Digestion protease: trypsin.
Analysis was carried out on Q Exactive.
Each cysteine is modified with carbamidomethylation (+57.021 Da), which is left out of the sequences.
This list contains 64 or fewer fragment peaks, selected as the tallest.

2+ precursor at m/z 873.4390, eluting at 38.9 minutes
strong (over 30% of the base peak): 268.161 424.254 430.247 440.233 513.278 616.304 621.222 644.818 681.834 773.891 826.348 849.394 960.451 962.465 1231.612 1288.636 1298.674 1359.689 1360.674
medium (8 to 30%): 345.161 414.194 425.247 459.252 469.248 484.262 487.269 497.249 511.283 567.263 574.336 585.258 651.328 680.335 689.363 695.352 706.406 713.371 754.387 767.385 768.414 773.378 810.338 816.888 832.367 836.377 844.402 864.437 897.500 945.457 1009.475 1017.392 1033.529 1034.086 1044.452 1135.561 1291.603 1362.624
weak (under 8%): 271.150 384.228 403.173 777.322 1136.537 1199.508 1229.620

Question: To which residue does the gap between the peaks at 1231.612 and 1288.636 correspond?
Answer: The two peaks differ by 57.024; this matches glycine (G), residue mass 57.021.

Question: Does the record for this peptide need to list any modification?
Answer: No modifications to list.

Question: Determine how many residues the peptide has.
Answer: 16 residues in total.

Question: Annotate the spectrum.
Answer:
574.34 y5
689.36 y6
849.39 y7
962.47 y8
1033.53 y9
1231.61 y11
616.30 y11^2
1288.64 y12
644.82 y12^2
1359.69 y13
680.34 y13^2
773.38 y14^2
816.89 y15^2
713.37 b7
897.50 b9
832.37 y7-NH3
945.46 y8-NH3
440.23 b4-H2O
497.25 b5-H2O
695.35 b7-H2O
864.44 p-H2O^2
345.16 ALC internal

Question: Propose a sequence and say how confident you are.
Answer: LSWAGPTALCDQTGLR
Estimated probability: 99%

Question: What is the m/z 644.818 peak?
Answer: m/z 644.818 corresponds to y12^2, i.e. the last 12 residues (GPTALCDQTGLR), charge 2+.